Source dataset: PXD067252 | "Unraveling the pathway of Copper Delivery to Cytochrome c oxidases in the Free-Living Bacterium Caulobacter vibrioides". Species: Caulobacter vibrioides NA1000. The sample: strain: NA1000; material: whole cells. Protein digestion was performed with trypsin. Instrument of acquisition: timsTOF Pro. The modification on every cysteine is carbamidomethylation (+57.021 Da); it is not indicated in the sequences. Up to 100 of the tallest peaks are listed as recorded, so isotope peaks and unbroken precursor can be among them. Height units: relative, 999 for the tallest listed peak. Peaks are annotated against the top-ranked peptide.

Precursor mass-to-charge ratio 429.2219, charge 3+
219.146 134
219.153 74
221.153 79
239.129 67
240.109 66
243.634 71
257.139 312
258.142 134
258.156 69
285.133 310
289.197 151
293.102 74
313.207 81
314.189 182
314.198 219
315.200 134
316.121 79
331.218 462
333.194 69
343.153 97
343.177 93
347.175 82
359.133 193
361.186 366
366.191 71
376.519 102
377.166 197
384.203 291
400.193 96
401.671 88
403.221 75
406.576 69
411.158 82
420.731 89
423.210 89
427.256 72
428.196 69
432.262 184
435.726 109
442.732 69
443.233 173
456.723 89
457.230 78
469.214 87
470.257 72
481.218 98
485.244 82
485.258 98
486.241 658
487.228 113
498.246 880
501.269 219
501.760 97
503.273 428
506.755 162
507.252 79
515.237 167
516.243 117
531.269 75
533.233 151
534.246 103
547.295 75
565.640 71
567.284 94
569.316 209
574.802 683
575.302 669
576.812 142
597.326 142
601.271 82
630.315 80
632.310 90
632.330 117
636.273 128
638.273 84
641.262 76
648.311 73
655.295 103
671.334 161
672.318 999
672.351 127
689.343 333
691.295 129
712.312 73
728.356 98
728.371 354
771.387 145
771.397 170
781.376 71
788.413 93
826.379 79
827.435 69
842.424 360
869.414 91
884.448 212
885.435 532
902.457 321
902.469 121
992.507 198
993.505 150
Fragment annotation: y_2 at 331.218 | y_4 at 503.273 | y_5 at 689.343 | y_6 at 788.413 | y_7 at 902.457 | y_8(2+) at 501.269 | y_9(2+) at 574.802 | b_2 at 285.133 | b_3 at 384.203 | b_4 at 498.246 | b_5 at 597.326 | y_2-H2O at 313.207 | y_2-NH3 at 314.198 | y_4-H2O at 485.258 | y_4-NH3 at 486.241 | y_5-H2O at 671.334 | y_5-NH3 at 672.318 | y_6-NH3 at 771.387 | y_7-H2O at 884.448 | y_7-NH3 at 885.435 | y_7-H2O(2+) at 442.732 | b_3-H2O at 366.191 | b_4-NH3 at 481.218 | b_8-H2O(2+) at 469.214 | a_2 at 257.139 | a_5 at 569.316 | int(VWG) at 343.177 | int(WGD) at 359.133 | int(FVN) at 361.186 | int(WGDR) at 515.237 | a_2+i at 258.142 | int(WGDR)+i at 516.243 | y_9(2+)+i at 575.302
Putative peptide: HFVNVWGDRR, probability 99%
Formula: C58H84N20O14 | Error: -2.9 ppm | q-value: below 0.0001 | Taxon: Caulobacter vibrioides | Neutral mass: 1284.644 Da